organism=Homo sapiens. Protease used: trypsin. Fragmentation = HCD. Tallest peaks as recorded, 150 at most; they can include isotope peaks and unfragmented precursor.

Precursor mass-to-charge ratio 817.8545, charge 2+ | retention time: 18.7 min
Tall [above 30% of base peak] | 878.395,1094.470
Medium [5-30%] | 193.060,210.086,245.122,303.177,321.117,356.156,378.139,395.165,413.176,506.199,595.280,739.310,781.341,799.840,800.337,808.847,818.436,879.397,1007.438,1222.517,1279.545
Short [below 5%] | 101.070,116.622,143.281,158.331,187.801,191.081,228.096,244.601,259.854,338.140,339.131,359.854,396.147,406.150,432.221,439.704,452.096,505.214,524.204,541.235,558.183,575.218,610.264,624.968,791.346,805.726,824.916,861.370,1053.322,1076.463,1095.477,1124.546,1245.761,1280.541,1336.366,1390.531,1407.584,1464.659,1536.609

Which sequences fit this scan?
[+42.0106]-QGQGQSEPGEYEQR (99%)

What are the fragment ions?
303.177 is y2, 432.221 is y3, 595.280 is y4, 781.341 is y6, 878.395 is y7, 439.704 is y7(2+), 1007.438 is y8, 1094.470 is y9, 1222.517 is y10, 1279.545 is y11, 228.096 is b2, 356.156 is b3, 413.176 is b4, 541.235 is b5, 861.370 is y7-17, 1076.463 is y9-18, 210.086 is b2-18, 338.140 is b3-18, 339.131 is b3-17, 395.165 is b4-18, 396.147 is b4-17, 524.204 is b5-17, 610.264 is b6-18, 808.847 is parent-18(2+), 101.070 is imm. Q, 879.397 is y7 13C, 1095.477 is y9 13C, 1280.541 is y11 13C

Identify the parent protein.
Cell surface glycoprotein MUC18 (MCAM, P43121), residues 78 to 91.

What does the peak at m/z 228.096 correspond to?
The peak at m/z 228.096 comes from b2, that is, the first 2 residues (QG), charge 1+.